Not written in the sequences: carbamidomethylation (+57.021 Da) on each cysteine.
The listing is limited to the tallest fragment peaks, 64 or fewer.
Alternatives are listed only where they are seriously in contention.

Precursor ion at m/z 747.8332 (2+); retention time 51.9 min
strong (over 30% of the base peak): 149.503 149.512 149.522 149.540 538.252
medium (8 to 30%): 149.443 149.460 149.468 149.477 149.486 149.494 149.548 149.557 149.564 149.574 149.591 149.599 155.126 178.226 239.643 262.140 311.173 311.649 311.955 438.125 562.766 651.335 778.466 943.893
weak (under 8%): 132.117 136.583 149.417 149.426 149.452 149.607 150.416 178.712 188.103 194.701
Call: ENNDEEIIFEDK [strong]
Mods: none
Elemental formula: C63H95N15O27
Bonds covered: 3 of 11
Source protein: Calpain catalytic domain-containing protein (PBANKA_1335100, A0A509AX61)
Measured neutral mass: 1493.652 Da
Residues the ladder does not order: E1-I7, F9-E10, D11-K12
Matched peaks: 262.14: y2, 538.25: y4, 651.34: y5

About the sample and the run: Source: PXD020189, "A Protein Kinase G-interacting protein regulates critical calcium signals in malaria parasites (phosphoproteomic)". Sampled organism(s): Plasmodium berghei ANKA. Protein cleavage by trypsin. The instrument was Orbitrap Fusion Lumos.